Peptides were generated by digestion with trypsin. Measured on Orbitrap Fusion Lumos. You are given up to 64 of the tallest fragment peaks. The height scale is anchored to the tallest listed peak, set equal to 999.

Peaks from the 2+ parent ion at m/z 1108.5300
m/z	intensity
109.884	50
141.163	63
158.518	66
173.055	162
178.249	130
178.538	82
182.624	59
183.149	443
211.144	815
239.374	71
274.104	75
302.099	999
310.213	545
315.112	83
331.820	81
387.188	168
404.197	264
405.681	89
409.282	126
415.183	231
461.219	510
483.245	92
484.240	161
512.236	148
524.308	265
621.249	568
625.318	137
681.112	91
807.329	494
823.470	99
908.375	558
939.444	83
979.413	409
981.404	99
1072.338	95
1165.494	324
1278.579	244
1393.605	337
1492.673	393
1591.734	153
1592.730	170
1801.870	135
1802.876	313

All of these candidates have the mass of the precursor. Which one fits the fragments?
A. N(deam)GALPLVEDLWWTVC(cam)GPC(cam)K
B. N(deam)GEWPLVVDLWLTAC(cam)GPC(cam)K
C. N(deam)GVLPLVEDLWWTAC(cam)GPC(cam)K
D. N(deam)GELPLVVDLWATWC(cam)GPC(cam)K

Select D (N(deam)GELPLVVDLWATWC(cam)GPC(cam)K). Ion types: b and y; matched: 4 for A, 5 for B, 9 for C and 17 for D.

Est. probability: 98%
Interpreted peaks: b2 at 173.055, internal-LP-CO at 183.149, internal-LP at 211.144, a3 at 274.104, b3 at 302.099, internal-PLV at 310.213, internal-C(cam)GP at 315.112, a4 at 387.188, y3 at 404.197, internal-PLVV at 409.282, b4 at 415.183, y4 at 461.219, a5 at 484.240, b5 at 512.236, internal-PLVVD at 524.308, y5 at 621.249, b6 at 625.318, y6 at 807.329, y7 at 908.375, y8 at 979.413, y9 at 1165.494, y10 at 1278.579, y11 at 1393.605, y12 at 1492.673, y13 at 1591.734, y13 M+1 at 1592.730, y15 at 1801.870